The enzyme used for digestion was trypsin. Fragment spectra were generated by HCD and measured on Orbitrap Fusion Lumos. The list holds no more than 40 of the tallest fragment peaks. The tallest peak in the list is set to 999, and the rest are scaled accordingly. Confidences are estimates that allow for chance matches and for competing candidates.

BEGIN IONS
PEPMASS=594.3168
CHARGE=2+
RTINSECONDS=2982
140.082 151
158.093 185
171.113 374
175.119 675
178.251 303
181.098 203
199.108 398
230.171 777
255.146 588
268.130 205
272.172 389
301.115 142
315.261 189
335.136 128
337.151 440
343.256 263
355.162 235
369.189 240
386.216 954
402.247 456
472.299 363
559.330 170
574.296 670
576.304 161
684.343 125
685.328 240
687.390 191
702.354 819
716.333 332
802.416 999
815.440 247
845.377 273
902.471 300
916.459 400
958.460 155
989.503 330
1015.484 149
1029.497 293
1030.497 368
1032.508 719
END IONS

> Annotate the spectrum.
y1: 175.119
y2: 272.172
y3: 386.216
y6: 716.333
y7: 845.377
b1: 343.256
b2: 472.299
b3: 559.330
b4: 687.390
b5: 802.416
b6: 916.459
y1-NH3: 158.093
y2-NH3: 255.146
y3-NH3: 369.189
a1: 315.261
whole tag: 230.171

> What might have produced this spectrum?
(+229.16)-LESQDNPR
How sure: confident, 99%